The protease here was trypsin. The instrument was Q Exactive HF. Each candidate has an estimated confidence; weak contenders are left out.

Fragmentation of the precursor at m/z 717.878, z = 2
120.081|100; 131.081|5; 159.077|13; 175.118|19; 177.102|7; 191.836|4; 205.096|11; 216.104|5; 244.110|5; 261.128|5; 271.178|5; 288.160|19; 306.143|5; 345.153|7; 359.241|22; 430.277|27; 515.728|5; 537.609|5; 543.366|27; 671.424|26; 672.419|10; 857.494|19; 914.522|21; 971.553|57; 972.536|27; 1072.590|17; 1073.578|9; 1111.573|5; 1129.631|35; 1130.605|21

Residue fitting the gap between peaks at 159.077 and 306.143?
With a residue mass of 147.068, phenylalanine (F) matches the gap of 147.066.

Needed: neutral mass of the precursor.
The neutral mass is 1433.741 Da, from (m/z − 1.00728) × 2.

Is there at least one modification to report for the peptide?
No modifications to list.

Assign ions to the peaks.
y1 +R at 175.118, y3 +AL at 359.241, y4 +A at 430.277, y5 +L at 543.366, y6 +Q at 671.424, y7 +W at 857.494, y8 +G at 914.522, y9 +G at 971.553, y10 +T at 1072.590, y11 +G at 1129.631, b2 +TG at 159.077, b3 +F at 306.143, y2-NH3 at 271.178, b4-H2O at 345.153, a2 at 131.081, GF-CO internal at 177.102, GF internal at 205.096, GW internal at 244.110, immonium F at 120.081

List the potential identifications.
TGFGTGGWQLAALR
Match probability: 99%

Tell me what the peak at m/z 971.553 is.
m/z 971.553 = y9; the last 9 residues (GGWQLAALR), charge 1+.

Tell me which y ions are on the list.
y1, y3, y4, y5, y6, y7, y8, y9, y10 and y11.

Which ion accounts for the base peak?
The m/z 120.081 peak is immonium F, meaning the immonium ion of phenylalanine.